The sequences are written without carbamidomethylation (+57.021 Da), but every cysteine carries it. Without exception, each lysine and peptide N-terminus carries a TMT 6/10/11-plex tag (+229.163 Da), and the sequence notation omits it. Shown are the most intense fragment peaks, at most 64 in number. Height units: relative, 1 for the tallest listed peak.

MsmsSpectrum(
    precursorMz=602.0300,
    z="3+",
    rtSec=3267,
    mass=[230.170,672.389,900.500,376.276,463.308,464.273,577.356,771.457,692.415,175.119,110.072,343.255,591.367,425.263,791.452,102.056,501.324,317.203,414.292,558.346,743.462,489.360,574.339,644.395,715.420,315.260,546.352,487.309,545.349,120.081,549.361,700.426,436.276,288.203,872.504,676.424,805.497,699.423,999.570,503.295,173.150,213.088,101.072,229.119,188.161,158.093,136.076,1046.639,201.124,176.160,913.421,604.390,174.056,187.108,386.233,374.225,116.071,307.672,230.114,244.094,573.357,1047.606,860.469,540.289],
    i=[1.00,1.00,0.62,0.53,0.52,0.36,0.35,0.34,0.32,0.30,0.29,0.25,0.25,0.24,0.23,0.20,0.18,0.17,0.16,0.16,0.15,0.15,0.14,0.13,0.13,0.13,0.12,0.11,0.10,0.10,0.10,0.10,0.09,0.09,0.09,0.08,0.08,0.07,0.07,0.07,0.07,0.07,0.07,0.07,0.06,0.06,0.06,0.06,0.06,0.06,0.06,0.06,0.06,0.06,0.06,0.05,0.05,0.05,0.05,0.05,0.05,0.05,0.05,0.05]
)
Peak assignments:
ion	m/z
y1	376.276
y2	463.308
y3	591.367
y4	692.415
y5	805.497
b1	343.255
b2	414.292
b3	501.324
b4	558.346
b5	672.389
b6	771.457
b7	900.500
b8	999.570
y3-H2O	573.357
y3-NH3	574.339
a1	315.260
a5	644.395
a6	743.462
a7	872.504
internal VE-CO	201.124
internal VE	229.119
internal TQ	230.114
immonium Q	101.072
immonium E	102.056
tag ion	230.170
Possible sequences:
  LASGNVEVLTQSK, 0.90
Modifications: only the fixed ones
Formula: C73[13C]8H140N18[15N]2O25
Monoisotopic mass: 1803.0508 Da
Error: +9.6 ppm
Matched intensity: 60%
Bond coverage: 12 of 12
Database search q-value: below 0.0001
Organism: Mus musculus
Precursor neutral mass: 1803.068 Da
Order taken from the database: none

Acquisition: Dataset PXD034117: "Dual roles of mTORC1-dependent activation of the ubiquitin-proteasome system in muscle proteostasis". The sample analysed here came from Mus musculus. The sample: material: skeletal muscle. Proteins were cut into peptides with trypsin. For these measurements the instrument was Q Exactive HF.